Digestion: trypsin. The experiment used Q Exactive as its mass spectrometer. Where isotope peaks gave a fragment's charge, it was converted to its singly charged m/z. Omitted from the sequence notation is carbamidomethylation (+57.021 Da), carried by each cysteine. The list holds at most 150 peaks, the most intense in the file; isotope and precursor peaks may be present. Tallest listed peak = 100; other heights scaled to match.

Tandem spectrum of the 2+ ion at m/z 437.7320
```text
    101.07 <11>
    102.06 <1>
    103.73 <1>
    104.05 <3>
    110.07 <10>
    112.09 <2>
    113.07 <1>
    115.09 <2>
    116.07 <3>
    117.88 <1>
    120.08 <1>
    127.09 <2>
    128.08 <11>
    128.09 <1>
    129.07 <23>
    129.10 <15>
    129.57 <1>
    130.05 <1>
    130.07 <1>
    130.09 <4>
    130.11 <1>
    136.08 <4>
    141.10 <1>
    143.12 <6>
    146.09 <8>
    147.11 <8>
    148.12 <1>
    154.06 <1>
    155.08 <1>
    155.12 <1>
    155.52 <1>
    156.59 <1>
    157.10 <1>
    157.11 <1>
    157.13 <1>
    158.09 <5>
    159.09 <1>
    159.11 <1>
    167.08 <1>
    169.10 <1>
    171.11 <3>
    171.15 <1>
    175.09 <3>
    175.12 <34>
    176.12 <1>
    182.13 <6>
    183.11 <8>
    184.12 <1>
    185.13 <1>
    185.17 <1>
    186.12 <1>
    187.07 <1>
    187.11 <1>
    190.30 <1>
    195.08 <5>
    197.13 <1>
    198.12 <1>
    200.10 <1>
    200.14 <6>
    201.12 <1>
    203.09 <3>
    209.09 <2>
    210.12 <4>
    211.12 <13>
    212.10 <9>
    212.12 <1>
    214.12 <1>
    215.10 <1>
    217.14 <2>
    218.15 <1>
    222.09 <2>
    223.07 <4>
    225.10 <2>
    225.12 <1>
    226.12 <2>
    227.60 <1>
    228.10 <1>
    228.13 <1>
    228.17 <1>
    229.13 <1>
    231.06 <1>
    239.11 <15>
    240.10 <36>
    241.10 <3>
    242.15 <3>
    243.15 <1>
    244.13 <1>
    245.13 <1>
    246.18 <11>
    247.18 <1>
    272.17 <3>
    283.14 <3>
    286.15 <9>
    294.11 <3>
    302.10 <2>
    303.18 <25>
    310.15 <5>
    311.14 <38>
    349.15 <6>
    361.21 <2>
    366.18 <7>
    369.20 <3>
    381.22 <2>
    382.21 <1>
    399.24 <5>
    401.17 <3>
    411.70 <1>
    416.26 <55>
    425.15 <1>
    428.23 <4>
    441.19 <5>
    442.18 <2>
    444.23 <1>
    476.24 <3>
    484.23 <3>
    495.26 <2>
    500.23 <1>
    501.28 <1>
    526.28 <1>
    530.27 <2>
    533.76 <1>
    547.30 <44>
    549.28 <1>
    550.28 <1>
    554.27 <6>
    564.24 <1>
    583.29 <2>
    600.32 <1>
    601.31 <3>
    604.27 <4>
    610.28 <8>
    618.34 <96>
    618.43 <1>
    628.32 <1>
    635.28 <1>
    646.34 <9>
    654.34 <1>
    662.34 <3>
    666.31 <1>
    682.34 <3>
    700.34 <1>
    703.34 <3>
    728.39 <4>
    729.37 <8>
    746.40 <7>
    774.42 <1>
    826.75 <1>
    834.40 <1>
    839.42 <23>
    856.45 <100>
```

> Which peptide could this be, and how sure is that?
QQAMLQR (0.99)

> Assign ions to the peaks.
618.34 [y5], 416.26 [y3], 547.30 [y4], 311.14 [b3-NH3], 240.10 [b2-NH3], 175.12 [y1], 303.18 [y2], 239.11 [b2-H2O], 101.07 [a1], 286.15 [y2-NH3], 729.37 [y6-NH3], 746.40 [y6], 554.27 [b5-H2O], 441.19 [b4-H2O], 399.24 [y3-NH3], 158.09 [y1-NH3], 310.15 [b3-H2O], 203.09 [internal-AM], 175.09 [internal-AM-CO], 601.31 [y5-NH3], 241.10 [b2-NH3 isotope], 242.15 [internal-LQ], 104.05 [imm(M)], 682.34 [b6-H2O], 530.27 [y4-NH3], 442.18 [b4-NH3], 112.09 [imm(R-NH3)], 217.14 [internal-ML-CO], 176.12 [y1 isotope], 444.23 [internal-QAML], 700.34 [b6], 157.11 [y1-H2O], 229.13 [a2], 243.15 [internal-LQ isotope], 245.13 [internal-ML], 200.10 [internal-QA]

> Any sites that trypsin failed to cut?
No missed sites.

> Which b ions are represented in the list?
b6.